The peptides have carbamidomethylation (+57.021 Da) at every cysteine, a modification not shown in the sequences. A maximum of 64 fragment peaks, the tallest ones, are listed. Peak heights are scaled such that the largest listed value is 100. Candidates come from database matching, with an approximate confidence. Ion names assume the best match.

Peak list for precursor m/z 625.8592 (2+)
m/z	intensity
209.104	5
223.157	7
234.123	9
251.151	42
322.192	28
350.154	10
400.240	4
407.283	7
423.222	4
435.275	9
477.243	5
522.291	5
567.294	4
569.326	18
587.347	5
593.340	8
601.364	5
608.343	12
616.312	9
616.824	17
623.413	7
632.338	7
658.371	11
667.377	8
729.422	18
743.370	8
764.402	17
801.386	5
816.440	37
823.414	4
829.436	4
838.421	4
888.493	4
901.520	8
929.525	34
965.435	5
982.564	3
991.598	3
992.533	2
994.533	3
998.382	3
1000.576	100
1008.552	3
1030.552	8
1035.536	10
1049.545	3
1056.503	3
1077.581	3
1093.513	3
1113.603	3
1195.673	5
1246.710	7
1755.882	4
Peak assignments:
y5 601.364
y6 +G 658.371
y7 +A 729.422
y8 +S 816.440
y9 +L 929.525
y10 +A 1000.576
y11 2+ +H 569.326
b2 +LH 251.151
b3 +A 322.192
b4 +L 435.275
b5 +S 522.291
b6 +A 593.340
y10-H2O 982.564
b7-H2O 632.338
a2 223.157
int. HA 209.104
Match: LHALSAGAEIIR - 0.99
Bonds covered: 7 of 11 | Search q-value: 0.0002

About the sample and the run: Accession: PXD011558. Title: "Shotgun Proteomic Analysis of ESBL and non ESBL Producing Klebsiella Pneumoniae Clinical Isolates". The sample comes from Klebsiella pneumoniae subsp. pneumoniae KP5-1. The digest was prepared with trypsin. Instrument of acquisition: TripleTOF 5600.